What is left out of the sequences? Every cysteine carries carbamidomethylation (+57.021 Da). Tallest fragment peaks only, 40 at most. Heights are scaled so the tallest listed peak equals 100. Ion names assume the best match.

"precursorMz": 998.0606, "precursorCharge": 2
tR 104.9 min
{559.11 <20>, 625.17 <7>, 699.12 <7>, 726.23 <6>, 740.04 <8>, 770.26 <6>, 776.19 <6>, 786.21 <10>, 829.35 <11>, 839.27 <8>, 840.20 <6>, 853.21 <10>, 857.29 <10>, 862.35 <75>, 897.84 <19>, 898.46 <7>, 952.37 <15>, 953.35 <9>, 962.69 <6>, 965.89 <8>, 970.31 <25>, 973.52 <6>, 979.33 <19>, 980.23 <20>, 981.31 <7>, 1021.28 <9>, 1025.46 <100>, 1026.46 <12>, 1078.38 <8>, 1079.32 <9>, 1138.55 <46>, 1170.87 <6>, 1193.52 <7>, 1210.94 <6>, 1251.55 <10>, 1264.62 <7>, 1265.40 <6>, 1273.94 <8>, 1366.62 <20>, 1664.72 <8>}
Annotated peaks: {"b7-H2O": 726.23, "y9": 829.35, "b8-H2O": 839.27, "b8": 857.29, "y17 2+": 862.35, "y18 2+": 897.84, "b9-H2O": 952.37, "b9-H2O 13C": 953.35, "b9": 970.31, "y11": 1025.46, "y11 13C": 1026.46, "y12": 1138.55, "y13": 1251.55, "y14": 1366.62, "b17": 1664.72}
Possible sequences:
1. VTAPM[Oxidation]IDILPVGDAAAIIAK, good
Error: -2.8 ppm
Share of listed intensity explained: 63%
Backbone bonds with an ion: 8 of 19

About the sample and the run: Sample: Rhizobium cf. leguminosarum. Recorded for this sample: material: whole cell lysate; treatment: sulfoquinovose. Proteins were subjected to digestion with trypsin. Precursors were fragmented using CID; instrument: LTQ Orbitrap Elite. Fragment masses are of low resolution, good to about 0.5 m/z.